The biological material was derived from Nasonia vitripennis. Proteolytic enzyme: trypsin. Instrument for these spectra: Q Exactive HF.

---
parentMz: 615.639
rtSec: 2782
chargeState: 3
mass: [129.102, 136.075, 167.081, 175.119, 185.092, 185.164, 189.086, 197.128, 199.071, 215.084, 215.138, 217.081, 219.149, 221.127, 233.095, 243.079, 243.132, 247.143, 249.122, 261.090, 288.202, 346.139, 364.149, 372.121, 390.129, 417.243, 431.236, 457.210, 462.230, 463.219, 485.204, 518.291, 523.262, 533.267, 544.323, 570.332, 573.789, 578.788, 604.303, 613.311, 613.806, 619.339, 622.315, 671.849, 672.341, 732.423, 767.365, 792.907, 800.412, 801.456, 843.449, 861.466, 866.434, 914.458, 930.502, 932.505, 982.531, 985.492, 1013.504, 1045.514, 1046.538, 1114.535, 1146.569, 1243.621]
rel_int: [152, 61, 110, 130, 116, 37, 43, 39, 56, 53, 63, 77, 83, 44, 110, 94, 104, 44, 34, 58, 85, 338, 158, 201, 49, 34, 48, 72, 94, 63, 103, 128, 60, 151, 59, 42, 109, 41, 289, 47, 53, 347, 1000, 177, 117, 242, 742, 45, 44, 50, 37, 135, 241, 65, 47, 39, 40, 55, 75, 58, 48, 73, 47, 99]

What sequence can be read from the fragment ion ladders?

The precursor's neutral mass is 1843.895 Da, given m/z 615.639 and charge 3+.

y ions: C-terminus first, starting mass water plus a proton (19.018):
y1 175.119: +156.101 = R
y3 431.236: +256.117 = possibly Q + Q
y4 544.323: +113.087 = L/I
y6 801.456: +257.133 = a gap consistent with A + W, or E + K, or R + T
y7 930.502: +129.046 = E
y8 1045.514: +115.012 = D
y9 1146.569: +101.055 = T
y10 1243.621: +97.052 = P
Taking the last y ion from MH+ leaves 601.28 = an unresolved gap

Stepping through the b ions from the N-terminus, beginning from a proton (1.007):
b2 261.090: +260.083 = a gap consistent with E + M
b3 390.129: +129.039 = E

Across the two ladders, b 390.129 to the complement of y 1243.621: 212.16 = a gap consistent with L/I + V

So far the sequence reads (260.083 Da)E(212.16 Da)PTDE(257.133 Da)L(256.117 Da)R, with masses in place of the unread parts. I and L are not distinguished.

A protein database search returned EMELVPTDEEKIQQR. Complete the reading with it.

- EM: calculated 260.083, observed 260.083
- LV: calculated 212.152, observed 212.16
- EK: calculated 257.138, observed 257.133
- QQ: calculated 256.117, observed 256.117
The whole peptide comes to 1843.899 Da, against 1843.895 measured.

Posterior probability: 0.99
Peaks accounted for: {"175.119": "y1", "233.095": "a2", "243.079": "b2-H2O", "261.090": "b2", "372.121": "b3-H2O", "390.129": "b3", "431.236": "y3", "485.204": "b4-H2O", "523.262": "y8++", "544.323": "y4", "573.789": "y9++", "613.311": "y10-H2O++", "613.806": "y10-NH3++", "622.315": "y10++", "671.849": "y11++", "792.907": "y13++", "801.456": "y6", "930.502": "y7", "1045.514": "y8", "1146.569": "y9", "1243.621": "y10"}
Probably co-isolated: AKGALETENAELTTELR/3 at m/z 615.99, with y2 288.202, y3 417.243, y4 518.291, y5 619.339, y6 732.423, b8 800.412, y7 861.466, b9 914.458, y8 932.505, b10 985.492, y9 1046.538, b11 1114.535